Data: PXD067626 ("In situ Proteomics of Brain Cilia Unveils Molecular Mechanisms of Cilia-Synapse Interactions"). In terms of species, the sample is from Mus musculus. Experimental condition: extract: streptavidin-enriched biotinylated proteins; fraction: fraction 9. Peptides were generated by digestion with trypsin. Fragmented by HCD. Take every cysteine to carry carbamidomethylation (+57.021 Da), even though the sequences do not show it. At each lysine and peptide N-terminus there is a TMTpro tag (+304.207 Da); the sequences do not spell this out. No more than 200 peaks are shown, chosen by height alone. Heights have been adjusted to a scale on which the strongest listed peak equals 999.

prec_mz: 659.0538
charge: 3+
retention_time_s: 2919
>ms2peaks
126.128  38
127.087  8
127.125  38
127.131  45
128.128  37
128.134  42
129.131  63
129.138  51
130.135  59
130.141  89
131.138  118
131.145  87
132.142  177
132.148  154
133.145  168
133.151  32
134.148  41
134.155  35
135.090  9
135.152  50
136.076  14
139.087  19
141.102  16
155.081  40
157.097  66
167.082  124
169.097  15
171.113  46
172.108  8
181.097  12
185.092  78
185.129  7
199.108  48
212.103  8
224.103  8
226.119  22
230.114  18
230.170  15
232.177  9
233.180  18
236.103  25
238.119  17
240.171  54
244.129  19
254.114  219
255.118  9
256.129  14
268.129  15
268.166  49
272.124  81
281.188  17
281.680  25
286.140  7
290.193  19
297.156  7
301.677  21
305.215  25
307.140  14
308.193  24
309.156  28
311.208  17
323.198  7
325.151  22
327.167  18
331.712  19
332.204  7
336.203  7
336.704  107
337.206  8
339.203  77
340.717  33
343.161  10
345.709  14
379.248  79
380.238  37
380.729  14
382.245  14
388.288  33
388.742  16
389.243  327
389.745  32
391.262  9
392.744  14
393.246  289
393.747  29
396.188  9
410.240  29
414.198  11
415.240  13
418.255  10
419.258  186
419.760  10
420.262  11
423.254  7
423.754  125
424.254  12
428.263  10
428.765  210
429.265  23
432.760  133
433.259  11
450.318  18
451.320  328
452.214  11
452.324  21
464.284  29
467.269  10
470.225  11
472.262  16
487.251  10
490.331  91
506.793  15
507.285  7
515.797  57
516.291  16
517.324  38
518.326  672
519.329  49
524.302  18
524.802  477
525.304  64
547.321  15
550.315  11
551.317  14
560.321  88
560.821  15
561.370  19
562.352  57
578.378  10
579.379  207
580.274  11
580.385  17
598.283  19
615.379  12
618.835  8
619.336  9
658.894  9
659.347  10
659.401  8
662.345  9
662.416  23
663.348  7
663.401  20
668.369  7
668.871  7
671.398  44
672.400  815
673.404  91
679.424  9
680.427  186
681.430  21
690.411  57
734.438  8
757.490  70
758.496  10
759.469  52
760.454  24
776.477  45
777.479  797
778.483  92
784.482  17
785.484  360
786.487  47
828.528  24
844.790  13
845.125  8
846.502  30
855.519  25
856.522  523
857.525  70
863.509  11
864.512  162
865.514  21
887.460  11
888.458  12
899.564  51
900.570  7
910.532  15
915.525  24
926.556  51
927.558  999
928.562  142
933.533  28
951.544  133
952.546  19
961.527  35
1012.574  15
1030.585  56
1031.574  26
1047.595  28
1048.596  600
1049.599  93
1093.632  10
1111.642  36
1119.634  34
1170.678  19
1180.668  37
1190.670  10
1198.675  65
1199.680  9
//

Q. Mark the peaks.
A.
126.128 → reporter ion
127.087 → internal PG-CO
127.125 → reporter ion
127.131 → reporter ion
128.128 → reporter ion
128.134 → reporter ion
129.131 → reporter ion
129.138 → reporter ion
130.135 → reporter ion
130.141 → reporter ion
131.138 → reporter ion
131.145 → reporter ion
132.142 → reporter ion
132.148 → reporter ion
133.145 → reporter ion
133.151 → reporter ion
134.148 → reporter ion
134.155 → reporter ion
135.152 → reporter ion
141.102 → internal AP-CO
155.081 → internal PG
157.097 → internal PS-CO
167.082 → internal PS-H2O
169.097 → internal AP
171.113 → internal GL
181.097 → internal PT-H2O
185.092 → internal PS
185.129 → internal LA
199.108 → internal PT
212.103 → internal TQ-H2O
230.114 → internal TQ
238.119 → internal APS-H2O
254.114 → internal PSS-H2O
255.118 → internal PSS-H2O 13C
256.129 → internal APS
268.129 → internal SPT-H2O
268.166 → internal PGL
272.124 → internal PSS
281.680 → y2-NH3++
286.140 → internal SPT
290.193 → y2++
305.215 → intact tag
309.156 → internal PTQ-H2O
327.167 → internal PTQ
331.712 → y3-H2O++
332.204 → y3-NH3++
339.203 → internal PGLA
340.717 → y3++
343.161 → internal APSS
380.238 → y4-H2O++
380.729 → y4-NH3++
389.243 → y4++
389.745 → y4++ 13C
391.262 → a1+
410.240 → internal PGLAA
414.198 → internal SPTQ
419.258 → b1+
420.262 → b1+ 13C
423.754 → y5-H2O++
424.254 → y5-H2O++ 13C
432.760 → y5++
433.259 → y5++ 13C
451.320 → y1+
452.324 → y1+ 13C
467.269 → y6-H2O++
470.225 → internal PSSPT
490.331 → a2+
515.797 → y7-H2O++
516.291 → y7-NH3++
518.326 → b2+
519.329 → b2+ 13C
524.802 → y7++
525.304 → y7++ 13C
551.317 → y8-H2O++
560.321 → y8++
560.821 → y8++ 13C
561.370 → y2-H2O+
562.352 → y2-NH3+
579.379 → y2+
580.385 → y2+ 13C
598.283 → internal PSSPTQ
615.379 → b3+
662.416 → y3-H2O+
663.401 → y3-NH3+
672.400 → b4+
673.404 → b4+ 13C
680.427 → y3+
681.430 → y3+ 13C
757.490 → a5+
758.496 → a5+ 13C
759.469 → y4-H2O+
760.454 → y4-NH3+
777.479 → y4+
778.483 → y4+ 13C
785.484 → b5+
786.487 → b5+ 13C
828.528 → a6+
846.502 → y5-H2O+
856.522 → b6+
857.525 → b6+ 13C
864.512 → y5+
865.514 → y5+ 13C
899.564 → a7+
900.570 → a7+ 13C
910.532 → b7-NH3+
927.558 → b7+
928.562 → b7+ 13C
933.533 → y6-H2O+
951.544 → y6+
952.546 → y6+ 13C
1030.585 → y7-H2O+
1031.574 → y7-NH3+
1048.596 → y7+
1049.599 → y7+ 13C
1093.632 → b9-H2O+
1111.642 → b9+
1119.634 → y8+
1170.678 → a10+
1180.668 → b10-H2O+
1190.670 → y9+
1198.675 → b10+
1199.680 → b10+ 13C

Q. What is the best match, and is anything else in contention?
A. NVPGLAAPSSPTQK - very strong, 99%

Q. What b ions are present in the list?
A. b1, b2, b3, b4, b5, b6, b7, b9 and b10.

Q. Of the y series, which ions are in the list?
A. y1, y2, y3, y4, y5, y6, y7, y8 and y9.